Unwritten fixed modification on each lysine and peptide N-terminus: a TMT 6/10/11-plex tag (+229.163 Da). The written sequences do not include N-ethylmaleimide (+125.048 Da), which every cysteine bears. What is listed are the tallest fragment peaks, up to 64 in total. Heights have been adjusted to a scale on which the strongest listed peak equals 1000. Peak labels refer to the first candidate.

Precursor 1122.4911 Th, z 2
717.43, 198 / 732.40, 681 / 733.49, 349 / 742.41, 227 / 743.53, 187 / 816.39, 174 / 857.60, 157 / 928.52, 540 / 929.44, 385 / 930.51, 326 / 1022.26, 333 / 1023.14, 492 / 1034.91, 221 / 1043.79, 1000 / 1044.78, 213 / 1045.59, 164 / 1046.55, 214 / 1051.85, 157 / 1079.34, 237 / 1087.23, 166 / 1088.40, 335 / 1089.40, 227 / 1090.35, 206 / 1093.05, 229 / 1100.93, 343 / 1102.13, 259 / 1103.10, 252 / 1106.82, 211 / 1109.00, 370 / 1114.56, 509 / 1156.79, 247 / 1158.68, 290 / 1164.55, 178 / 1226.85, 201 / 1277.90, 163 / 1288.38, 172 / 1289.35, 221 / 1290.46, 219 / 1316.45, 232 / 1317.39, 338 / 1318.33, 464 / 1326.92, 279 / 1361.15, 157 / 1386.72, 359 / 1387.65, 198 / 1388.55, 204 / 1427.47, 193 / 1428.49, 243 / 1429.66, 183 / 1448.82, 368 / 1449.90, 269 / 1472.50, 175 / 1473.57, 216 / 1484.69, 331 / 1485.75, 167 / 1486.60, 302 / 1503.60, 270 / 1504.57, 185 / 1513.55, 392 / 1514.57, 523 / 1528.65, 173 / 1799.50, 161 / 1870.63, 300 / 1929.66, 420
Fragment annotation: 732.40 y4+; 928.52 y6+ +PV; 1156.79 y7+ +C; 1088.40 b5+; 1316.45 b6+ +C; 733.49 y4+ 13C; 929.44 y6+ 13C; 1089.40 b5+ 13C
Interpretation: SCCSCCPVGCAK - very likely, 90%
Mods: only the fixed ones
Explained intensity: 17%
Observed mass: 2242.968 Da

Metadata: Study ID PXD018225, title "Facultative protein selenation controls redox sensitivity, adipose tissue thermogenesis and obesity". Taxonomy: Mus musculus. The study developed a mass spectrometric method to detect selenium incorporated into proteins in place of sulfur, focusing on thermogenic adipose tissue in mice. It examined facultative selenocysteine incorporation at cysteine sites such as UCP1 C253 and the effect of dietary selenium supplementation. Digestion was done with trypsin. Note that the data were acquired on LTQ Orbitrap Velos with CID fragmentation. Fragment tolerance: 0.5 m/z.